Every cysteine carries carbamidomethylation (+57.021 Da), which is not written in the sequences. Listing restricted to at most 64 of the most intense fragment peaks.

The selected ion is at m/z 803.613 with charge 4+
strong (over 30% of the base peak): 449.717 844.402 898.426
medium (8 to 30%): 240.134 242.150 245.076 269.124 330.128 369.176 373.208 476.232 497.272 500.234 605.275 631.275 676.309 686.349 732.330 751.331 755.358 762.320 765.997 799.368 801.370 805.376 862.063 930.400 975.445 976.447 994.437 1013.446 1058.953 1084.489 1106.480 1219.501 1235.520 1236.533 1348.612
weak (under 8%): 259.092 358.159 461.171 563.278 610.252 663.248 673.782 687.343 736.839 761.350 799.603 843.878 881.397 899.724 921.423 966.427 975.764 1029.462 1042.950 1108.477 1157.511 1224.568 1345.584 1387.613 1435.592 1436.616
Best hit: AGTGPDEPEKLEGAEEEKMEADPDGQQPEK
Est. probability: 90%
Close rivals: none close
Modifications: none
Molecular formula: C132H207N35O56S
Bonds covered: 12 of 29
From protein: SWI/SNF complex subunit SMARCC1 (SMARCC1, Q92922)
Species: Homo sapiens
Measured neutral mass: 3210.423 Da
Residues whose order the peaks leave open: A1-G4, P5-E7, P8-L11, G13-A14, K18-E20, G25-Q27, P28-K30
Explained peaks:
- b4-H2O, 269.12
- internal AEE, 330.13
- y3, 373.21
- y8++, 449.72
- b7-H2O, 610.25
- y6, 686.35
- b15-H2O++, 732.33
- y13++, 736.84
- parent-NH3++++, 799.37
- y7, 801.37
- y23+++, 862.06
- y8-NH3, 881.40
- y8, 898.43
- y16++, 930.40
- y26+++, 975.76
- y18++, 994.44
- y9, 1013.45
- y19++, 1058.95
- y10, 1084.49
- y20-H2O++, 1106.48
- b22++, 1157.51
- b12, 1224.57
- y24-NH3++, 1348.61

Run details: The sample was taken from Homo sapiens. Experimental condition: material: peripheral blood mononuclear cell nuclear extract; treatment: none (nuclear proteome); extract: nuclear extract, FASP digest; method: label-free, SAX fractionation; fraction: SAX pH 3. Which fragmentation method? HCD.